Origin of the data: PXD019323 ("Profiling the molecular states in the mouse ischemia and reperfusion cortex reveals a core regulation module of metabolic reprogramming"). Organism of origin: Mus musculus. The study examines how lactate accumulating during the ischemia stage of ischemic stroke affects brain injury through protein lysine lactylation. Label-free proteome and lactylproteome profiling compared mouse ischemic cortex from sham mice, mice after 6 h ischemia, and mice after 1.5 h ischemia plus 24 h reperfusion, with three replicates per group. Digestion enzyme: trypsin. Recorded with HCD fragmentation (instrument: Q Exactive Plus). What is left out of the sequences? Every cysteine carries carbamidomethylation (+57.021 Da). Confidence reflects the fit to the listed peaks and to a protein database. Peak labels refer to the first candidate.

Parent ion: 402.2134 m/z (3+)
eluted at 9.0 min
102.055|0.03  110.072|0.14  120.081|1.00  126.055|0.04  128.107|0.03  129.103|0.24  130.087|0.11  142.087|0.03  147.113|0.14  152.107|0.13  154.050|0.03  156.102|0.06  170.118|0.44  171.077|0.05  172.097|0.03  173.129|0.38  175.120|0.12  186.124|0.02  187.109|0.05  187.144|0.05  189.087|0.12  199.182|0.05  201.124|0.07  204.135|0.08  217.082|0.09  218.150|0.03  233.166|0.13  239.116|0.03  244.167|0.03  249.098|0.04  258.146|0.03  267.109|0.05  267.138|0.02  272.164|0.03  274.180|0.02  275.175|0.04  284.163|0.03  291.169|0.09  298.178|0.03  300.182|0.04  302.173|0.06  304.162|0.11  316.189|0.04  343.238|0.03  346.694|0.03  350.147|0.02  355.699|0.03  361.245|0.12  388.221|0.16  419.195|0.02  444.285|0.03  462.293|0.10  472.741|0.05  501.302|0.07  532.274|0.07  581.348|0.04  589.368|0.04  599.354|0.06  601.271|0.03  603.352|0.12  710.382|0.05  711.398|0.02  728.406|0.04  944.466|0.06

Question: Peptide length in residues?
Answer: It has 9 residues.

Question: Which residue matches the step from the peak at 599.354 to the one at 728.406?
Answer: Difference 129.052, in line with glutamate (E) (residue mass 129.043).

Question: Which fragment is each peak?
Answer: 147.113 is y1 | 361.245 is y2 | 462.293 is y3 | 599.354 is y4 | 300.182 is y4++ | 728.406 is y5 | 944.466 is y7 | 472.741 is y7++ | 129.103 is y1-H2O | 130.087 is y1-NH3 | 343.238 is y2-H2O | 444.285 is y3-H2O | 581.348 is y4-H2O | 710.382 is y5-H2O | 355.699 is y5-H2O++ | 233.166 is a2 | 102.055 is imm. E | 110.072 is imm. H | 120.081 is imm. F

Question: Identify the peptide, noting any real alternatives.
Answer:
  FLSEEHTK[hydroxyisobutyryl]K 90%

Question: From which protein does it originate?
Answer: Solute carrier family 7 member 14 (Slc7a14, Q8BXR1), residues 443 to 451.

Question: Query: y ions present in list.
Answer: y1, y2, y3, y4, y5 and y7.